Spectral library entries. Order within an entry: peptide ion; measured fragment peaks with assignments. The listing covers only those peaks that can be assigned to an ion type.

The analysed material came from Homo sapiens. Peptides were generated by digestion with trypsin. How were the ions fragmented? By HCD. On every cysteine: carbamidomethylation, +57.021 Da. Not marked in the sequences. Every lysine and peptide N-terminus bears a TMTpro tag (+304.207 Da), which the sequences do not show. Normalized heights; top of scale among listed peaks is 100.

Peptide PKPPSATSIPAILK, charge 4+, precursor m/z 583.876
141.102	30 internal PA-CO
169.097	63 internal PA
264.134	4 internal PPS-H2O
282.145	3 internal PPS
282.181	20 internal IPA
305.215	13 whole tag
353.182	3 internal PPSA
417.789	100 b2++
423.293	9 y5++
451.320	87 y1
466.314	6 b3++
549.354	5 b5-H2O++
558.357	22 b5++
564.404	77 y2
593.875	22 b6++
635.393	13 b7-H2O++
644.399	31 b7++
677.489	24 y3
678.910	70 b8-H2O++
687.915	76 b8++
735.452	21 b9-H2O++
744.457	25 b9++
748.525	15 y4
806.578	3 a2
828.502	7 b11++
834.568	15 b2
845.577	30 y5
Confidence in the match: very strong, 99%

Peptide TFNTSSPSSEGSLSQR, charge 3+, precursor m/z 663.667
120.081	39 imm(F)
157.097	28 internal SP-CO
167.081	7 internal SP-H2O
175.119	24 y1
185.092	24 internal SP
254.113	13 internal SSP-H2O
262.118	8 internal FN
272.123	6 internal SSP
286.151	6 y2-NH3
303.177	7 y2
305.216	10 whole tag
390.209	17 y3
406.263	66 b1
503.293	9 y4
524.256	15 y10++
535.321	5 b2-H2O
553.331	57 b2
590.323	12 y5
630.317	5 y6-NH3
639.381	5 a3
647.345	69 y6
667.374	69 b3
740.428	5 a4
750.409	12 b4-H2O
768.422	28 b4
776.388	29 y7
827.460	7 a5
837.443	23 b5-H2O
845.411	6 y8-H2O
855.457	19 b5
863.420	55 y8
914.488	9 a6
924.475	18 b6-H2O
932.446	11 y9-H2O
942.486	19 b6
950.451	63 y9
1029.489	11 y10-H2O
1047.504	100 y10
1134.537	21 y11
1221.566	8 y12
Confidence in the match: very strong, 99%